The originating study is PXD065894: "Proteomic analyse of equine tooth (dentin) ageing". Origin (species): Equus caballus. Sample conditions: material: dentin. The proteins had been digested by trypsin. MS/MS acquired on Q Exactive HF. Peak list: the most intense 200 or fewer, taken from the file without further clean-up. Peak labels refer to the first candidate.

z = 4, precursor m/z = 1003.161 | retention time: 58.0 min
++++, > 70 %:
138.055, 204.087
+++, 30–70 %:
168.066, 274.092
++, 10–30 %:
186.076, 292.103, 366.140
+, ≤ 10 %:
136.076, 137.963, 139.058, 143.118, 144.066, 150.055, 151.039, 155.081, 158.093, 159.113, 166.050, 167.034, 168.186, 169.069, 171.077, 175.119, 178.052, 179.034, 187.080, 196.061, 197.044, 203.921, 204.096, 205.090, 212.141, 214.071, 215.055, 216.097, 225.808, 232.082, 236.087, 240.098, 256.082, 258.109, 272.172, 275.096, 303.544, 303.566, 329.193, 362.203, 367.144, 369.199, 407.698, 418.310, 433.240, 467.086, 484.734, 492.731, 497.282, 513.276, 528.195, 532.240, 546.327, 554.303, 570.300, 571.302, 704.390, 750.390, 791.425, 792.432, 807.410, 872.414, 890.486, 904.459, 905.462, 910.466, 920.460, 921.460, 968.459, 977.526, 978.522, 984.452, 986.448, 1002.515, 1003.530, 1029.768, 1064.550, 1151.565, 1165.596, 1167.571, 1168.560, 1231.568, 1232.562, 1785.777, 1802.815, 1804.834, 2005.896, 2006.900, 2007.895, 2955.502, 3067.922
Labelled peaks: y3 (362.203), y4 (433.240), y7 (704.390), y8 (791.425), y9 (890.486), y10 (977.526), y11 (1064.550), y12 (1165.596), ox HexNAc fragment (138.055), ox HexNAc fragment (144.066), ox HexNAc-2H2O (168.066), ox HexNAc-H2O (186.076), ox HexNAc (204.087), ox NeuAc-H2O (274.092), ox NeuAc (292.103), ox HexHexNAc (366.140), ox Hex2HexNAc (528.195), Y0 (1802.815), Y1 (2005.896), int(NT) (216.097), ox HexNAc fragment M+1 (139.058), ox HexNAc-2H2O M+1 (169.069), ox HexNAc-H2O M+1 (187.080), ox HexNAc M+1 (205.090), ox NeuAc-H2O M+1 (275.096), ox HexHexNAc M+1 (367.144), y8 M+1 (792.432), y10 M+1 (978.522), Y1 M+1 (2006.900), Y1 M+2 (2007.895)
Ranking: {"DFN[Glycan:HexNAc4Hex5NeuAc2]C[Carbamidomethyl]TTSSVSSALANTK as its M+2 isotope": "fairly high, 90%"}
Formula: C157H255N27O91S; Monoisotopic mass: 4006.5877 Da; Share of listed intensity explained: 73%; Source protein: Histidine-rich glycoprotein (hrg, A0A915VF08); Organism: Equus caballus; Measured neutral mass: 4008.615 Da (M+2 peak); Stretches of unproven order: D1-T5, S11-L13, N15-K17